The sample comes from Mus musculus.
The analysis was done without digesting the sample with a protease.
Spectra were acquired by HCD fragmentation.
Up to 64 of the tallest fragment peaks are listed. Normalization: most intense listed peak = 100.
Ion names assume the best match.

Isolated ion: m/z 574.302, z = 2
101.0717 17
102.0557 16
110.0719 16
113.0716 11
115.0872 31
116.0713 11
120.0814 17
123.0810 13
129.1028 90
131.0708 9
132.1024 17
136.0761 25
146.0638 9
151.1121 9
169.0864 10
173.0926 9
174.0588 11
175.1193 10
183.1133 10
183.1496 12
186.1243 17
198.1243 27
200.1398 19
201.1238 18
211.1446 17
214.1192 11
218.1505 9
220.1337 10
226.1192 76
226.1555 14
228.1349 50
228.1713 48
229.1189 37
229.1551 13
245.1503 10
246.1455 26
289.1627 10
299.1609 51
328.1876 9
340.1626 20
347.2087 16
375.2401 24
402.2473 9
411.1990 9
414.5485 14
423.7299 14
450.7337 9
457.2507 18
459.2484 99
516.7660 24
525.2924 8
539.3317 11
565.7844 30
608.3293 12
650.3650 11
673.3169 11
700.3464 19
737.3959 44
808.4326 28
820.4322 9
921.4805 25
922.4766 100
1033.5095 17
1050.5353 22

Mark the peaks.
y1 +R (175.1193), y2 +N (289.1627), y3 +I (402.2473), y5 +TF (650.3650), y6 +S (737.3959), y7 +A (808.4326), y8 +N (922.4766), y9 +Q (1050.5353), b2 +PQ (226.1192), b3 +N (340.1626), b4 +A (411.1990), y9-NH3 (1033.5095), y9-H2O++ (516.7660), a2 (198.1243), p-NH3++ (565.7844), immonium Q (101.0717), immonium F (120.0814)

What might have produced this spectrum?
PQNASTFINR
Probability correct: 99%